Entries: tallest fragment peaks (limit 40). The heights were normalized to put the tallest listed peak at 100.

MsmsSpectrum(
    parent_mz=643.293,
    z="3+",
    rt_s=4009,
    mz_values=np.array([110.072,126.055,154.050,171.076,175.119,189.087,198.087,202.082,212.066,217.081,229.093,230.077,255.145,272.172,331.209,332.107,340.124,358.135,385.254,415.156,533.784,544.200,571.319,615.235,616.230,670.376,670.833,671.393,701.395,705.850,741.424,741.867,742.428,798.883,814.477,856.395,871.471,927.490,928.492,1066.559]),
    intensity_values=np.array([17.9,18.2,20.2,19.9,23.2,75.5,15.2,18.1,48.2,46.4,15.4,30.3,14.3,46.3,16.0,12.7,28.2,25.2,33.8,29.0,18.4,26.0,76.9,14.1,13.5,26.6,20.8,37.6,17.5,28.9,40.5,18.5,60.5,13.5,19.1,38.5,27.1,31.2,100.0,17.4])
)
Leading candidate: SEDDAASGEHDIQIEGVR [0.90]
Modified residues: none; Elemental formula: C77H122N24O34; Calculated mass: 1926.8555 Da; Explained intensity: 29%; Cleavages seen: 8 of 17; Measured neutral mass: 1926.857 Da
Peaks accounted for:
y1 +R: 175.119
y3 +GV: 331.209
y6 +QIE: 701.395
y7 +I: 814.477
y9 +HD: 1066.559
y9²⁺: 533.784
y13²⁺: 705.850
y15²⁺ +DA: 798.883
y16²⁺ +D: 856.395
b2 +SE: 217.081
b3 +D: 332.107
a2: 189.087
H immonium: 110.072

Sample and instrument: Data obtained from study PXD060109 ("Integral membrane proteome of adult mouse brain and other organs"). Organism: Mus musculus. Sample conditions: genotype: wild type; material: forebrain; extract: integral membrane fraction (carbonate-extracted); time: adult. Enzyme: trypsin.